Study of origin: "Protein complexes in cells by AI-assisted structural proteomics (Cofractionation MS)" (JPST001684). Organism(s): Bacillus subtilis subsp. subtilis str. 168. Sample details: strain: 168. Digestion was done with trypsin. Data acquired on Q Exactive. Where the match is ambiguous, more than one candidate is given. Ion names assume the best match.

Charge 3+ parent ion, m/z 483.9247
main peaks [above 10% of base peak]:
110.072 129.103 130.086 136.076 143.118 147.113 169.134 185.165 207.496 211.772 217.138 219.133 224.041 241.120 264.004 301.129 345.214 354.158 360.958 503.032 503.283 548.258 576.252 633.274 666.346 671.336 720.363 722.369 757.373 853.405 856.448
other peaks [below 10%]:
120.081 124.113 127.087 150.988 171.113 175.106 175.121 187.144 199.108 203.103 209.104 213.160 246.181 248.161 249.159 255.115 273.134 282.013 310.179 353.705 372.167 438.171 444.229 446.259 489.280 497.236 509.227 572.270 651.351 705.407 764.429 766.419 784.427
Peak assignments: 127.087 b3-H2O 2+; 129.103 y1-H2O; 130.086 y1-NH3; 136.076 imm(Y); 147.113 y1; 248.161 y2; 345.214 y3; 446.259 y4; 497.236 b5-H2O; 503.283 y5; 572.270 b6; 666.346 y6; 671.336 b7; 784.427 b8
First choice: KAAEN(+0.98)GVLYGTPTK
Est. probability: 0.95
Next best: nothing close
Molecular formula: C64H104N16O22; Mass error: +0.8 ppm; Backbone bonds with an ion: 8 of 13; Protein match: Glutamate-1-semialdehyde 2,1-aminomutase 2 (gsaB, P71084); Location: 79-92; Protein's organism: Bacillus subtilis; Residues the ladder does not order: K1-G6